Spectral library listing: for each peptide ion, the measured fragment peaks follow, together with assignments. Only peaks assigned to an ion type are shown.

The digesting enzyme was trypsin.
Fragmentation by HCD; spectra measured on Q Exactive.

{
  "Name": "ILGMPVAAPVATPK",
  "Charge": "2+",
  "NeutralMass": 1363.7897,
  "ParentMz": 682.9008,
  "m_z": [129.102,130.086,147.112,199.180,226.155,227.175,240.134,242.150,244.165,268.165,284.196,339.203,345.216,369.212,612.370,754.445,950.566,1138.621],
  "intensity": [100.0,19.1,24.0,44.7,6.5,32.7,7.4,5.9,13.0,15.5,80.6,14.4,5.0,9.4,14.5,16.1,31.5,5.1],
  "label": ["y1-H2O","y1-NH3","y1","a2","y2-H2O","b2","internal AAP","internal VAA","y2","internal PVA","b3","internal PVAA","y3","y8-NH3++","y6","y8","y10","y12"]
}
Estimated confidence: 0.99